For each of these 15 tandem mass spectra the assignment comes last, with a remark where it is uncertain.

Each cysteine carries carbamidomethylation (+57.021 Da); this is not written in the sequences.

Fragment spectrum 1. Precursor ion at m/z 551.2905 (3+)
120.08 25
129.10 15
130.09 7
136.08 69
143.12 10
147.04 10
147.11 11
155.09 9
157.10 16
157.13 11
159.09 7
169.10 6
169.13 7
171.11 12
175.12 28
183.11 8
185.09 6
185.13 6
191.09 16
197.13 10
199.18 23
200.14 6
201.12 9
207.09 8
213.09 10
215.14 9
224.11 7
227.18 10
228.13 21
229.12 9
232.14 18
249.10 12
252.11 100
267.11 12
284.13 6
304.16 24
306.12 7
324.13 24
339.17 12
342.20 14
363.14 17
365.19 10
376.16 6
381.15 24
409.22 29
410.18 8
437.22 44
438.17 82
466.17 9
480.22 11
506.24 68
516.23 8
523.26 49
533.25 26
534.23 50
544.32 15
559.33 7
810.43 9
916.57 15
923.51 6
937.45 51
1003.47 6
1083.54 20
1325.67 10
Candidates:
  VGAVELCLNHLVDGR (90%)
Cleavages seen: 9 of 14; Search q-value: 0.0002; Organism: Streptomyces rimosus; Neutral mass: 1650.850 Da
Peak assignments:
175.12  y1
228.13  b3
1083.54  y9
232.14  y2
157.10  b2
129.10  a2
1325.67  y11
810.43  y7
559.33  y5
923.51  y8
200.14  a3

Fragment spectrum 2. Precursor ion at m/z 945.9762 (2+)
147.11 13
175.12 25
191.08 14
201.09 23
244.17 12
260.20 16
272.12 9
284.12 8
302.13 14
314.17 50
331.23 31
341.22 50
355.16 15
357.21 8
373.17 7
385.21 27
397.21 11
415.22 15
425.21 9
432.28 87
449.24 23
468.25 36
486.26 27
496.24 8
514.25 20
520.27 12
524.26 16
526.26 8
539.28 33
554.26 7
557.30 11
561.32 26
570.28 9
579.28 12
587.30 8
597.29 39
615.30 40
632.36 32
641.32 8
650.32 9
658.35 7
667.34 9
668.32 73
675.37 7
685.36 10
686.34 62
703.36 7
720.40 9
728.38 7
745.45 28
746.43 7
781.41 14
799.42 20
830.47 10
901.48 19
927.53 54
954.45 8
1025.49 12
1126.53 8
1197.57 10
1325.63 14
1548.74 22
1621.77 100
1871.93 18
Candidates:
  GLVPAGAGAATAQSSQPHDR (90%)
Cleavages seen: 8 of 19; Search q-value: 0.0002; Organism: Streptomyces rimosus; Neutral mass: 1889.938 Da
Peak assignments:
1621.77  y17
175.12  y1
524.26  y4
1325.63  y13
1025.49  y9
1197.57  y11
1126.53  y10
954.45  y8

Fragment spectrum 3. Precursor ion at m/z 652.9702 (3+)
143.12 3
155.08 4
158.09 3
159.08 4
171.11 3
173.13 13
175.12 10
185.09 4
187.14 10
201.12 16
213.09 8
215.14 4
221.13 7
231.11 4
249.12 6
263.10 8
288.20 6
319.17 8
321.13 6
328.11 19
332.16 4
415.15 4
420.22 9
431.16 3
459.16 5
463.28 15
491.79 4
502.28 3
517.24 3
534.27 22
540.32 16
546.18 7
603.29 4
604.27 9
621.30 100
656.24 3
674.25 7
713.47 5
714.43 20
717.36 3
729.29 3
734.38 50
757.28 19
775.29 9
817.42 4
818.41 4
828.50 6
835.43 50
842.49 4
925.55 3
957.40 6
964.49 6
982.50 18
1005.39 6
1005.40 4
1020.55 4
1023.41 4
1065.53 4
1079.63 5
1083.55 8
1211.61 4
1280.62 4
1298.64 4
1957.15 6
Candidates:
  ISPDDMSGATFTISNTGSR (99%)
Cleavages seen: 12 of 18; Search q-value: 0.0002; Organism: Streptomyces rimosus; Neutral mass: 1955.889 Da
Peak assignments:
621.30  y6
734.38  y7
835.43  y8
534.27  y5
328.11  int PDD
982.50  y9
201.12  b2
173.13  a2
187.14  int TI-CO
175.12  y1
604.27  y6-NH3
420.22  y4
1083.55  y10
213.09  int PD
319.17  y3
221.13  int TF-CO
546.18  int PDDMS
957.40  b10-H2O
964.49  y9-H2O
249.12  int TF
459.16  int PDDM
603.29  y6-H2O
185.09  int SP
231.11  int TF-H2O
818.41  y8-NH3
1065.53  y10-H2O
159.08  int TG
1298.64  y13
415.15  int SPDD
817.42  y8-H2O
1211.61  y12
1280.62  y13-H2O
215.14  int TI
517.24  y5-NH3
717.36  y7-NH3
158.09  y1-NH3

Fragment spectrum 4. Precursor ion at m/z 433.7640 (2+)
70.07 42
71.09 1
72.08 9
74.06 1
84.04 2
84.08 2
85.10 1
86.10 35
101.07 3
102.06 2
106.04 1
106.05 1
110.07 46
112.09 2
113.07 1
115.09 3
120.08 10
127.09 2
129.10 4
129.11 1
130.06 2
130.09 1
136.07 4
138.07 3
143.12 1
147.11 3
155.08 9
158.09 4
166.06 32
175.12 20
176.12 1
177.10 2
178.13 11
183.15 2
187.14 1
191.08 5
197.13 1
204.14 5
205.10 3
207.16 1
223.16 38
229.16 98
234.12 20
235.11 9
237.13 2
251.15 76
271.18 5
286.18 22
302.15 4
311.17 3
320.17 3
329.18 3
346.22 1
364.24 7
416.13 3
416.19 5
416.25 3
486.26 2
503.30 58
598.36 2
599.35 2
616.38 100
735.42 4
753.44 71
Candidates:
  LHLSIQR (45%)
  LHSLIQR (5%)
  another sequence or form (50%)
The order of two neighbouring residues is in doubt.
Neutral mass: 865.513 Da
Peak assignments (first sequence):
616.38  y5
251.15  b2
753.44  y6
503.30  y4
110.07  imm(H)
223.16  a2
86.10  imm(L/I)
175.12  y1
364.24  b3
158.09  y1-NH3
735.42  y6-H2O
329.18  int SIQ
311.17  int SIQ-H2O
101.07  imm(Q)
112.09  imm(R-NH3)
599.35  y5-NH3
486.26  y4-NH3
84.04  imm(Q-NH3)
346.22  b3-H2O

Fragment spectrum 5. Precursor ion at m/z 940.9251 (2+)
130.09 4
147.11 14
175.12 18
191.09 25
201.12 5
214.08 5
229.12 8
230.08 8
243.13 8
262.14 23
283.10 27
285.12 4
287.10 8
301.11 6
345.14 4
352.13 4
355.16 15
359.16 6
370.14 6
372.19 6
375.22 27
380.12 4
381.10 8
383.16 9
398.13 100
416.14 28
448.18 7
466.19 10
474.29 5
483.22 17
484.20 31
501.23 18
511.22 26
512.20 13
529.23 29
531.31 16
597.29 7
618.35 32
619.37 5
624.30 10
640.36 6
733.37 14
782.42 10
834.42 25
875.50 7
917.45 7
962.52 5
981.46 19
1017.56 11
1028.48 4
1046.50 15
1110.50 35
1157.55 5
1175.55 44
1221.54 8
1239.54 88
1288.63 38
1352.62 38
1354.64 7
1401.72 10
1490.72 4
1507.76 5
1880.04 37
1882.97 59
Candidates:
  EGNDLIEEM(+15.99)TDSGVIDK (99%)
Cleavages seen: 14 of 16; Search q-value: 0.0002; Organism: Streptomyces rimosus; Neutral mass: 1879.836 Da
Peak assignments:
398.13  b4-H2O
1239.54  y11
1175.55  y11-CH4SO
1352.62  y12
1288.63  y12-CH4SO
1110.50  y10
618.35  y6
529.23  b5
416.14  b4
283.10  b3-H2O
375.22  y3
511.22  b5-H2O
834.42  y8
262.14  y2
981.46  y9
501.23  a5
531.31  y5
1046.50  y10-CH4SO
147.11  y1
733.37  y7
512.20  b5-NH3
624.30  b6-H2O
287.10  int GND
230.08  int ND
243.13  int IE
229.12  int DL
917.45  y9-CH4SO
301.11  b3
359.16  int DSGV
474.29  y4
201.12  int DL-CO
130.09  y1-NH3

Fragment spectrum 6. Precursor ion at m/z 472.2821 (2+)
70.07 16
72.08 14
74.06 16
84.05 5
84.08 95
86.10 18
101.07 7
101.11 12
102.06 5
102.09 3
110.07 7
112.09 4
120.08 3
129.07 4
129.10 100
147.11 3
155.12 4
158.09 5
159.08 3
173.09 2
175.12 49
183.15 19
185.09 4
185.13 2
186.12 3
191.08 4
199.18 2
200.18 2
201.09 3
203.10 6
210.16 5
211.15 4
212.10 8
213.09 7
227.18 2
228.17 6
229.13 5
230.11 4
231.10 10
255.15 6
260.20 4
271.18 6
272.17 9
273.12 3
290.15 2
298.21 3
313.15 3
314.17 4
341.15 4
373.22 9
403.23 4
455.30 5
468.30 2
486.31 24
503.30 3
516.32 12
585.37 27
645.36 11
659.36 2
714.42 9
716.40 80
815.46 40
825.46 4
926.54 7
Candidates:
  KVAELLDR (99%)
Cleavages seen: 7 of 7; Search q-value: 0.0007; Organism: Streptomyces rimosus; Neutral mass: 942.550 Da
Peak assignments:
84.08  imm(K-NH3)
716.40  y6
175.12  y1
815.46  y7
86.10  imm(L/I)
72.08  imm(V)
516.32  y4
101.11  a1
645.36  y5
228.17  b2
210.16  b2-H2O
158.09  y1-NH3
102.06  imm(E)
84.05  imm(E-H2O)
211.15  b2-NH3
403.23  y3
112.09  imm(R-NH3)
314.17  int AEL
273.12  y2-NH3
290.15  y2
200.18  a2

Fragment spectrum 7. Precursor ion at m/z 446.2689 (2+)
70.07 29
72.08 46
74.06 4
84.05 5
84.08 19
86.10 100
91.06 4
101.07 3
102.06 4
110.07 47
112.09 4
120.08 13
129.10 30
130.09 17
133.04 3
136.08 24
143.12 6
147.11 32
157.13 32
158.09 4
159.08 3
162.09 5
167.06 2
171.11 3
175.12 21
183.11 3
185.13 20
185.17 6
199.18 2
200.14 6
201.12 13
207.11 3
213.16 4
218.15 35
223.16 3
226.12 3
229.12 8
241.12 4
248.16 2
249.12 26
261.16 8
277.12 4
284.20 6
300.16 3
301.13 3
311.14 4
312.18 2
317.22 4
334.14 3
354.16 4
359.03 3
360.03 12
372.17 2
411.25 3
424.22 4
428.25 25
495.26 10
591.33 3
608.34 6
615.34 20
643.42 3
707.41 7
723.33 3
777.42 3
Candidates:
  ALVIAYNK (99%)
Cleavages seen: 6 of 7; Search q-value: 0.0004; Organism: Streptomyces rimosus; Neutral mass: 890.523 Da
Peak assignments:
86.10  imm(L/I)
72.08  imm(V)
147.11  y1
157.13  a2
129.10  y1-H2O
136.08  imm(Y)
185.13  b2
84.08  imm(K-NH3)
130.09  y1-NH3
495.26  y4
261.16  y2
707.41  y6
185.17  int LV-CO
608.34  y5
284.20  b3
424.22  y3
213.16  int LV

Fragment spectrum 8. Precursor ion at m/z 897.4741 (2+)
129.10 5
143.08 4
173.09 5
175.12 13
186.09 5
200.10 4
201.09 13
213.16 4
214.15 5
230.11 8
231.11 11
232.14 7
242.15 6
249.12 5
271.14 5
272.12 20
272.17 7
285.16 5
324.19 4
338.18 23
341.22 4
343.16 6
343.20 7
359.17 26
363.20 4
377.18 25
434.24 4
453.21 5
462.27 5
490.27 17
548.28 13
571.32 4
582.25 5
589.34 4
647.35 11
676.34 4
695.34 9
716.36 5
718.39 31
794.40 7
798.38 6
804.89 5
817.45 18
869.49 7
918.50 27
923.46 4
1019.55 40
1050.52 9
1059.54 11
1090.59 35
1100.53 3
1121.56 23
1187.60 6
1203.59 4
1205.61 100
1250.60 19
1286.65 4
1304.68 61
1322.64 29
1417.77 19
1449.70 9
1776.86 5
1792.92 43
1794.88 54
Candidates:
  FTQLVDATTVAVNASTR (99%)
Cleavages seen: 14 of 16; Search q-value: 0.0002; Organism: Streptomyces rimosus; Neutral mass: 1792.934 Da
Peak assignments:
1205.61  y12
1304.68  y13
1019.55  y10
1090.59  y11
718.39  y7
918.50  y9
359.17  b3-H2O
377.18  b3
1417.77  y14
817.45  y8
490.27  b4
175.12  y1
548.28  y5
231.11  b2-H2O
647.35  y6
1059.54  b10-NH3
230.11  int TQ
343.20  int TQL
242.15  int QL
1187.60  y12-H2O
186.09  int NA
285.16  int AVN
462.27  a4
173.09  int AT
249.12  b2
214.15  int QL-CO
434.24  y4
341.22  int QLV
589.34  b5
213.16  int LV
571.32  b5-H2O
363.20  y3

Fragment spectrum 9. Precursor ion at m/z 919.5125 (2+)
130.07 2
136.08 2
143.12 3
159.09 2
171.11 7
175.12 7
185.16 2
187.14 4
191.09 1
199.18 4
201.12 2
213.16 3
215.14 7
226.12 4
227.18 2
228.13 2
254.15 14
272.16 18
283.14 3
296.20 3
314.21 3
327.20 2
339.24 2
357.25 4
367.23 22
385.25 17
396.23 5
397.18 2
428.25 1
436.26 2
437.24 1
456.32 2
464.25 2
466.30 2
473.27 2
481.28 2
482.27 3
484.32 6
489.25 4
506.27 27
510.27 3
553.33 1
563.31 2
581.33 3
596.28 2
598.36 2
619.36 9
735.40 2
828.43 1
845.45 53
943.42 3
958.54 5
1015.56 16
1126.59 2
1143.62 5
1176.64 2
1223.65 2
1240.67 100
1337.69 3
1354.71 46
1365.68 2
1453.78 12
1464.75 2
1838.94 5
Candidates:
  AVTLVNPQGLPEIPAYR (99%)
Cleavages seen: 12 of 16; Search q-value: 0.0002; Organism: Streptomyces rimosus; Neutral mass: 1837.010 Da
Peak assignments:
1240.67  y11
845.45  y7
1354.71  y12
506.27  y4
367.23  b4-H2O
272.16  b3
385.25  b4
1015.56  y9
254.15  b3-H2O
1453.78  y13
619.36  y5
175.12  y1
171.11  b2
215.14  int TL
484.32  b5
396.23  int PQGL
958.54  y8
1143.62  y10
187.14  int TL-CO
489.25  y4-NH3
226.12  int PQ
357.25  a4
143.12  a2
314.21  int VTL
283.14  int PQG
1337.69  y12-NH3
213.16  int LV
581.33  b6-NH3
296.20  int VTL-H2O
136.08  imm(Y)
466.30  b5-H2O
598.36  b6
185.16  int LV-CO
456.32  a5
201.12  int VT
1223.65  y11-NH3
1126.59  y10-NH3
327.20  int LVN
563.31  y10-H2O(2+)
397.18  int NPQG
437.24  int PEIP
828.43  y7-NH3
428.25  int TLVN

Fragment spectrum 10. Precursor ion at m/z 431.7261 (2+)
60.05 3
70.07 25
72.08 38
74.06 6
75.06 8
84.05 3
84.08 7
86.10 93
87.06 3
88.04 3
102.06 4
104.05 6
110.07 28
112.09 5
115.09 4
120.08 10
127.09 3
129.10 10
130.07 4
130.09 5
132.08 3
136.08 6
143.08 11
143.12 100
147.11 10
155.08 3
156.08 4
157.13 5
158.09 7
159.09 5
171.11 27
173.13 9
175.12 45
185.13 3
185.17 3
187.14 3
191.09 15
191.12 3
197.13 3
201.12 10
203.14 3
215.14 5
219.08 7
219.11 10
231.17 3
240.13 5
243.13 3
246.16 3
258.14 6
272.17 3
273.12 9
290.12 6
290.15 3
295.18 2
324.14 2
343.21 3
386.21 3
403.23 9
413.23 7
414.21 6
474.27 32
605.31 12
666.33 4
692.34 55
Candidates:
  GISMAIDR (99%)
Cleavages seen: 6 of 7; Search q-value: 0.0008; Organism: Streptomyces rimosus; Neutral mass: 861.438 Da
Peak assignments:
143.12  a2
86.10  imm(L/I)
692.34  y6
175.12  y1
474.27  y4
171.11  b2
191.09  int SM-CO
605.31  y5
201.12  int IS
403.23  y3
173.13  int IS-CO
273.12  y2-NH3
158.09  y1-NH3
219.08  int SM
290.12  int SMA
104.05  imm(M)
258.14  b3
157.13  int AI-CO
240.13  b3-H2O
112.09  imm(R-NH3)
290.15  y2
60.05  imm(S)
185.13  int AI
88.04  imm(D)
386.21  y3-NH3

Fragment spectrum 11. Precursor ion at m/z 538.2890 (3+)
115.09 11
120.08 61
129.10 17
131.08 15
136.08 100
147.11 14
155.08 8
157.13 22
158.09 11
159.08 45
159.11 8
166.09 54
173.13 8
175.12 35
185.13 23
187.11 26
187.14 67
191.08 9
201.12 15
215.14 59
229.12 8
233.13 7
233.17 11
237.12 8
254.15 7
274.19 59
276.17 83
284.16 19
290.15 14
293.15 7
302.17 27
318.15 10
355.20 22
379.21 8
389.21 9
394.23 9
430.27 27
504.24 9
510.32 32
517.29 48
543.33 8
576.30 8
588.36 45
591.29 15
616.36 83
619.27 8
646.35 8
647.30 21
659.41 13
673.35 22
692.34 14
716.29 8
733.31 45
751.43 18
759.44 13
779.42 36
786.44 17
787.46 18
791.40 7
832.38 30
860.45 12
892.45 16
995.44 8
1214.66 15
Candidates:
  SNIGHTMAAAGVSGVIK (60%)
  another sequence or form (40%)
Neutral mass: 1611.845 Da
Peak assignments:
129.10  y1-H2O
147.11  y1
659.41  y7

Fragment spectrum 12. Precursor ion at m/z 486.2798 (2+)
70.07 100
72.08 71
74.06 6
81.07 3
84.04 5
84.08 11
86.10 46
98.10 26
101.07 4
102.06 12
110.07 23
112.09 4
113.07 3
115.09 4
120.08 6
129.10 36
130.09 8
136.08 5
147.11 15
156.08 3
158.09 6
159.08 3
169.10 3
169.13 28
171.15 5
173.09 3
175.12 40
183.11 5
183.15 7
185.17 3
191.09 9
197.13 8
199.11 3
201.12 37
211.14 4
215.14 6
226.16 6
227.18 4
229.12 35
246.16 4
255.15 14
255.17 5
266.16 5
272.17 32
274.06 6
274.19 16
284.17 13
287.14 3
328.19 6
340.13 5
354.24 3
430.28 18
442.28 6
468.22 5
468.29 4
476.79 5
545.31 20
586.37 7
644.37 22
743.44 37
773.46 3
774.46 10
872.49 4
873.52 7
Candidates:
  VEVVDLAAR (99%)
Cleavages seen: 7 of 8; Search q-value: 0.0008; Organism: Streptomyces rimosus; Neutral mass: 970.545 Da
Peak assignments:
72.08  imm(V)
86.10  imm(L/I)
175.12  y1
743.44  y7
201.12  a2
229.12  b2
644.37  y6
545.31  y5
430.28  y4
102.06  imm(E)
328.19  b3
158.09  y1-NH3
84.04  imm(E-H2O)
246.16  y2
112.09  imm(R-NH3)
872.49  y8

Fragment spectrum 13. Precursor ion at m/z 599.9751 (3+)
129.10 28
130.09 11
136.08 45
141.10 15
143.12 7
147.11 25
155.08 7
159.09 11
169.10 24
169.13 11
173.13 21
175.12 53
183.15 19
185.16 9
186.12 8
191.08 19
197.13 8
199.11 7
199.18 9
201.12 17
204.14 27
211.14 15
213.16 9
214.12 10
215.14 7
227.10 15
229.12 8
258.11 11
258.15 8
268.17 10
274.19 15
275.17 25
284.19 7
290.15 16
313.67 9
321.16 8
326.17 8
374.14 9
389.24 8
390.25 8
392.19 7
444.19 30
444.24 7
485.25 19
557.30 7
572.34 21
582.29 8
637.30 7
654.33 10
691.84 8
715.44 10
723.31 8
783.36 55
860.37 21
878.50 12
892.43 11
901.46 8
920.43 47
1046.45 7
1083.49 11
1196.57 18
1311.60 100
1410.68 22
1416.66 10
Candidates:
  DGRDPIEHYLDVIAGK (99%)
Cleavages seen: 11 of 15; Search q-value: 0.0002; Organism: Streptomyces rimosus; Neutral mass: 1796.903 Da
Peak assignments:
1311.60  b11
783.36  b7
920.43  b8
136.08  imm(Y)
444.19  b4
129.10  y1-H2O
204.14  y2
275.17  y3
147.11  y1
1410.68  b12
183.15  int PI-CO
1196.57  b10
201.12  int LD-CO
211.14  int PI
878.50  y8
1083.49  b9
130.09  y1-NH3
892.43  a8
715.44  y7
654.33  b6
185.16  int VI-CO
213.16  int VI
229.12  int LD
258.15  y3-NH3
186.12  y2-H2O
326.17  int DPI
392.19  b7(2+)
637.30  b6-NH3

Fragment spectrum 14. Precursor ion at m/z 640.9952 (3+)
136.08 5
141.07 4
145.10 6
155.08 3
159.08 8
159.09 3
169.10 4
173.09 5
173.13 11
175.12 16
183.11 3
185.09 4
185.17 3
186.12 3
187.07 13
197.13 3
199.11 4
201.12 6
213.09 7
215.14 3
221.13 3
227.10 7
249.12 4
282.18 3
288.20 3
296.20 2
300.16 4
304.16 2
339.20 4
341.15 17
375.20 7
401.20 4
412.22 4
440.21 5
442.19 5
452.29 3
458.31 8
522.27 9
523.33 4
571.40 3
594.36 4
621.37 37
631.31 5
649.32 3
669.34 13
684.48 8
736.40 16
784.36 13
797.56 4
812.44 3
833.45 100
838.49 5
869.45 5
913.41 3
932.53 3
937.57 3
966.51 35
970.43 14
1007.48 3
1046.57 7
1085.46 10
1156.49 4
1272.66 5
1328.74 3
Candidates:
  GELTFTPENVPDYGILR (99%)
Cleavages seen: 12 of 16; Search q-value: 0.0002; Organism: Streptomyces rimosus; Neutral mass: 1919.964 Da
Peak assignments:
833.45  y7
621.37  y5
341.15  int PEN
175.12  y1
736.40  y6
187.07  b2
458.31  y4
159.08  a2
1046.57  y9
227.10  int PE
213.09  int PD
440.21  int PENV
136.08  imm(Y)
1272.66  y11
631.31  b6-H2O
442.19  int TPEN
199.11  int TP
300.16  b3
401.20  b4
185.09  int PD-CO
249.12  int TF
197.13  int VP
649.32  b6
932.53  y8
215.14  int LT
221.13  int TF-CO
288.20  y2

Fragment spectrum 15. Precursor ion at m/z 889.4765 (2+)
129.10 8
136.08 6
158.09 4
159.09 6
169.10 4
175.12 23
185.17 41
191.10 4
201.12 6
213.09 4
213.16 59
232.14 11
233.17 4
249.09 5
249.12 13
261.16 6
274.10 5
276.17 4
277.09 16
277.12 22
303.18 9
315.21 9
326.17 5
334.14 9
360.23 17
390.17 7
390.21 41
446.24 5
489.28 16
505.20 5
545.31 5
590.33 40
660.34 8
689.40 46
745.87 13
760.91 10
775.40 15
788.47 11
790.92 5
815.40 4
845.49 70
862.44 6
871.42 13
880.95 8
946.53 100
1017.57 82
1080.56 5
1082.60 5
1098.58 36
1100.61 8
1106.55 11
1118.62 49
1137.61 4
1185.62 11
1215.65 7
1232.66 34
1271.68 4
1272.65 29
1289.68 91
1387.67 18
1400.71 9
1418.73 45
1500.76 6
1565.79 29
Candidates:
  VLFEGNTATGVVTVSAGR (99%)
Cleavages seen: 15 of 17; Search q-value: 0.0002; Organism: Streptomyces rimosus; Neutral mass: 1776.938 Da
Peak assignments:
946.53  y10
1289.68  b13
1017.57  y11
845.49  y9
213.16  b2
1118.62  y12
689.40  y7
1418.73  y15
390.21  y4
185.17  a2
590.33  y6
1232.66  y13
1565.79  y16
1272.65  b13-NH3
175.12  y1
277.12  int FE
360.23  b3
489.28  b4
249.12  int FE-CO
232.14  y2
334.14  int FEG
303.18  y3
1400.71  y15-H2O
1100.61  y12-H2O
660.34  b6
1215.65  y13-NH3
201.12  int VT
261.16  int LF
815.40  b8-NH3
1271.68  b13-H2O
233.17  int LF-CO
158.09  y1-NH3

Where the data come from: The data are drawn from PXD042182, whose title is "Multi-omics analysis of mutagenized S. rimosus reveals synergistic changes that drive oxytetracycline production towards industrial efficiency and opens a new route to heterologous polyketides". The sample was prepared from Streptomyces rimosus subsp. rimosus. Proteins were subjected to digestion with trypsin. Spectrometer: Q Exactive HF. Processing: isotope clusters collapsed and converted to charge 1; other peaks left as measured.